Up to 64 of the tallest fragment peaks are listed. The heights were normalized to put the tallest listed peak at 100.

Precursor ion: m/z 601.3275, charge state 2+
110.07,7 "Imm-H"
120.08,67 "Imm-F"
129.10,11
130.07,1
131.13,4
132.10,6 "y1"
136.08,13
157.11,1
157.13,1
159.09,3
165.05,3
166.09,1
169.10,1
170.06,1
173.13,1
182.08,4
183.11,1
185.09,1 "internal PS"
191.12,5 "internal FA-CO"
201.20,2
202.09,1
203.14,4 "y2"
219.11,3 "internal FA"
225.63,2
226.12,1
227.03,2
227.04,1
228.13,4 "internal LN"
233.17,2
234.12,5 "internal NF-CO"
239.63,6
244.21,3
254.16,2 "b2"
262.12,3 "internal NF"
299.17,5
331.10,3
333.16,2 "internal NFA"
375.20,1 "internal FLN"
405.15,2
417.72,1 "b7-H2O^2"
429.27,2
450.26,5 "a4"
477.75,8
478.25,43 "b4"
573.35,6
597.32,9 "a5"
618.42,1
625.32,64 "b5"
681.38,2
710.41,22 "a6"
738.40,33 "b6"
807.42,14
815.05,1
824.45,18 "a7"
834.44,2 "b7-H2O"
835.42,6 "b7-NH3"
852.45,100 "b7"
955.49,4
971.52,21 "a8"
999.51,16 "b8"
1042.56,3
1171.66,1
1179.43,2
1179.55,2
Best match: RPSHFLNFAL, 0.99
PTMs: none
Calculated mass: 1200.6404 Da
Error: +0.1 ppm
Cleavages seen: 7 of 9
Protein match: Pre-mRNA-processing-splicing factor 8 (PRPF8, Q6P2Q9)
Residues: 2310-2319
Organism: Homo sapiens
Observed mass: 1200.640 Da

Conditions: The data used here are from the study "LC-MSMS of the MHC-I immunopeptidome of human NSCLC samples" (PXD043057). The sample was obtained from Homo sapiens. Sample details: material: lung tumor tissue; clinical group: non-small cell lung carcinoma; extract: MHC class I immunoprecipitation (W6/32), eluted peptides. Digestion: none; peptides measured without protease treatment. Instrument | orbitrap.